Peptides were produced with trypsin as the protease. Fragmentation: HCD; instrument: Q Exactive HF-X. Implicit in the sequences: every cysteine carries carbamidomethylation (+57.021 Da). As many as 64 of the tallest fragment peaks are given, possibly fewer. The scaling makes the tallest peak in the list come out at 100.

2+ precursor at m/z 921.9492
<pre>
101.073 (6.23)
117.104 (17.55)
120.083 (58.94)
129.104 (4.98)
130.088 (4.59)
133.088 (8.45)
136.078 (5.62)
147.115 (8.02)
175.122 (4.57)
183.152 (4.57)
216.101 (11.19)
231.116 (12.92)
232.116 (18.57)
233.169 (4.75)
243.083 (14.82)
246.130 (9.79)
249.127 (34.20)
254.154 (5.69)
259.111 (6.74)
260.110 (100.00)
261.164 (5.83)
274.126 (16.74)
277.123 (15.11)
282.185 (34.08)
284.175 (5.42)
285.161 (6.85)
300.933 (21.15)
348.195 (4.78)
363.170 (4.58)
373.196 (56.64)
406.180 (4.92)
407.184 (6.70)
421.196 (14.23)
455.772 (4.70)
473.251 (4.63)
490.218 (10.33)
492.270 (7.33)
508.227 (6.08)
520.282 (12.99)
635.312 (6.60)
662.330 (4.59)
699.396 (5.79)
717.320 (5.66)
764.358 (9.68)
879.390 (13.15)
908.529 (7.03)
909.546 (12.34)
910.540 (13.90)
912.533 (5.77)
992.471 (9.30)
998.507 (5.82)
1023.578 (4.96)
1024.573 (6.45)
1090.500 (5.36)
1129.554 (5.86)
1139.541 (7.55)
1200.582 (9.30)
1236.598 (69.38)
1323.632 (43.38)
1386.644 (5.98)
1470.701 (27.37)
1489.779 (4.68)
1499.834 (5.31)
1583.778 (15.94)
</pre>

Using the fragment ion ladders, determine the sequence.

The precursor m/z of 921.9492 at charge 2+ translates to a neutral mass of 1841.884 Da.

The y ions, taken from the C-terminus, build up from water plus a proton (19.018):
y1 147.115: +128.097 = K
y 520.282: +373.167 = an unresolved gap
y 635.312: +115.030 = D
y 764.358: +129.046 = E
y 879.390: +115.032 = D
y 992.471: +113.081 = L/I
y 1139.541: +147.070 = F
y 1236.598: +97.057 = P
y 1323.632: +87.034 = S
y 1470.701: +147.069 = F
y 1583.778: +113.077 = L/I
Beyond the last y ion, up to the whole peptide (MH+): 259.11 = a gap that could be C(+57.02) + V, or M + Q

Series: b; read from: N-terminus; start: a proton (1.007):
b2 260.110: +259.103 = a gap that could be C(+57.02) + V, or M + Q
b3 373.196: +113.086 = L/I

From these steps alone: (259.103 Da)LFSPFLDED(373.167 Da)K. Read L as L or I.

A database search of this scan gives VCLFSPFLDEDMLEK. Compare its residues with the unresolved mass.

259.103 = VC(+57.02) (calculated 259.099)
373.167 = MLE (calculated 373.167)
Whole peptide: calculated 1841.858 Da, measured 1841.884.

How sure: 99%
Fragment matches:
m/z 120.083: immonium F
m/z 129.104: y1-18
m/z 130.088: y1-17
m/z 147.115: y1
m/z 232.116: a2
m/z 233.169: internal LF-28
m/z 246.130: internal CL-28
m/z 260.110: b2
m/z 261.164: internal LF
m/z 274.126: internal CL
m/z 348.195: internal LFS
m/z 373.196: b3
m/z 421.196: internal CLF
m/z 508.227: internal CLFS
m/z 520.282: y4
m/z 635.312: y5
m/z 717.320: internal PFLDED
m/z 764.358: y6
m/z 879.390: y7
m/z 992.471: y8
m/z 1139.541: y9
m/z 1236.598: y10
m/z 1323.632: y11
m/z 1470.701: y12
m/z 1583.778: y13